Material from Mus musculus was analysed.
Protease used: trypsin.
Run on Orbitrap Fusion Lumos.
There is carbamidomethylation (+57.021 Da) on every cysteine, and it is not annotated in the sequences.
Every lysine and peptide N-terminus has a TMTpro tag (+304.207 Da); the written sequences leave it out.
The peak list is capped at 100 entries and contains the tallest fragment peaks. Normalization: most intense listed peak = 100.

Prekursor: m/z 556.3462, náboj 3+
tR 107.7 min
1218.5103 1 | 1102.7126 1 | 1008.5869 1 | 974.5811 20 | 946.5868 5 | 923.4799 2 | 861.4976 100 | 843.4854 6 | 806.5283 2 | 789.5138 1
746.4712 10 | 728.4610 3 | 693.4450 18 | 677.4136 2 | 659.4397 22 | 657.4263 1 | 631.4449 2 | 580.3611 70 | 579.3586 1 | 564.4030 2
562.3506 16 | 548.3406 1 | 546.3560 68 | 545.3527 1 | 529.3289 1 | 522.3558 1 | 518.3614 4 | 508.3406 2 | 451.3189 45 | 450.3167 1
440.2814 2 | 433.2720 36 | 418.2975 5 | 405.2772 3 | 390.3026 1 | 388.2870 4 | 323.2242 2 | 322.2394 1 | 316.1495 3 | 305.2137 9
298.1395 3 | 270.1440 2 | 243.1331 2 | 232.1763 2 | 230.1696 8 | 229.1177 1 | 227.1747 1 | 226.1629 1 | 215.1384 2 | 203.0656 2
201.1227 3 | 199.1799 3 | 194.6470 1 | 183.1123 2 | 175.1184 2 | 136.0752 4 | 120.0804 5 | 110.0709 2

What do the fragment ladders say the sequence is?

Taking the precursor at m/z 556.3462 with its charge of 3+, we get a neutral mass of 1666.017 Da.

y ions in order from the C-terminus, measured from water plus a proton (19.018):
y1 451.3189: +432.3011 = K(+304.21)
y2 580.3611: +129.0422 = E
y3 693.4450: +113.0839 = L/I
y4 806.5283: +113.0833 = L/I
y6 1008.5869: +202.0586 = a gap that may be A + M, or D + S (this step gives no order)
From the final y ion to the whole peptide (MH+): 658.44 = an open gap

Take a proton (1.007) as the start and read the b series from the N-terminus:
b1 433.2720: +432.2647 = Q with the terminal +304.21
b2 546.3560: +113.0840 = L/I
b3 659.4397: +113.0837 = L/I
b4 746.4712: +87.0315 = S
b5 861.4976: +115.0264 = D
b6 974.5811: +113.0835 = L/I
Between the last b ion and the whole peptide (MH+ - H2O): 674.43 = an open gap

The match is the peptide QLLSDLIEK. Its calculated mass is 1666.016 Da. The masses do not tell L from I, so that choice is not read from the ladders.

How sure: 99%
Explained peaks:
451.3189: y1
226.1629: y1^2+
580.3611: y2
693.4450: y3
806.5283: y4
1008.5869: y6
433.2720: b1
546.3560: b2
659.4397: b3
746.4712: b4
861.4976: b5
974.5811: b6
562.3506: y2-18
529.3289: b2-17
728.4610: b4-18
843.4854: b5-18
405.2772: a1
518.3614: a2
631.4449: a3
946.5868: a6
183.1123: internal LS-18
199.1799: internal LL-28
201.1227: internal LS
203.0656: internal SD
215.1384: internal IE-28
227.1747: internal LL
229.1177: internal DL
243.1331: internal IE
298.1395: internal LSD-18
316.1495: internal LSD
305.2137: tag ion